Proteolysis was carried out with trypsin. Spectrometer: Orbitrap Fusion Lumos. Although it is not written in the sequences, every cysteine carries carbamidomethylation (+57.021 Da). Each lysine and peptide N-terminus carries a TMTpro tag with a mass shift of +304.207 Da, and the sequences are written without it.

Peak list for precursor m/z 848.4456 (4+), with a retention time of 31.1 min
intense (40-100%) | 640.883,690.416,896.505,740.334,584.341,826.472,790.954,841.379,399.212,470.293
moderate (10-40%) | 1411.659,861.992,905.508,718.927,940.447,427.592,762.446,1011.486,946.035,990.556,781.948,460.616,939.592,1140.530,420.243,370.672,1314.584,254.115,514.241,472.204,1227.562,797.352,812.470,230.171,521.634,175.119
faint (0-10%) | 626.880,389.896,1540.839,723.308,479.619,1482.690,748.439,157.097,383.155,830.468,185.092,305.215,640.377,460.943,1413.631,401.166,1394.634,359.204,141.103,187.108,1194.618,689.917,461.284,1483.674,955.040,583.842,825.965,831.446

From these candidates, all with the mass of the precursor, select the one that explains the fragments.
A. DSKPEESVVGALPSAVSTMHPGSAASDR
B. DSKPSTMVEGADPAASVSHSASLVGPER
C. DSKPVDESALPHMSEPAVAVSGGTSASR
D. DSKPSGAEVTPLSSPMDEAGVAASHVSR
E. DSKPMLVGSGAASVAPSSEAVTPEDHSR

DSKPMLVGSGAASVAPSSEAVTPEDHSR, labeled E.

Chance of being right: 0.99
Fragment ions: 175.12 is y1; 399.21 is y3; 514.24 is y4; 740.33 is y6; 370.67 is y6²⁺; 841.38 is y7; 940.45 is y8; 1011.49 is y9; 1140.53 is y10; 1227.56 is y11; 1314.58 is y12; 1411.66 is y13; 1482.69 is y14; 420.24 is b1; 939.59 is b3; 470.29 is b3²⁺; 584.34 is b5²⁺; 640.88 is b6²⁺; 690.42 is b7²⁺; 718.93 is b8²⁺; 762.45 is b9²⁺; 790.95 is b10²⁺; 826.47 is b11²⁺; 861.99 is b12²⁺; 905.51 is b13²⁺; 955.04 is b14²⁺; 990.56 is b15²⁺; 723.31 is y6-NH3; 1394.63 is y13-NH3; 461.28 is b3-H2O²⁺; 781.95 is b10-H2O²⁺; 896.51 is b13-H2O²⁺; 946.04 is b14-H2O²⁺; 157.10 is internal VG; 185.09 is internal PS; 187.11 is internal SV; 401.17 is internal PSSE; 472.20 is internal PSSEA; 748.44 is internal SKPM; 305.22 is tag ion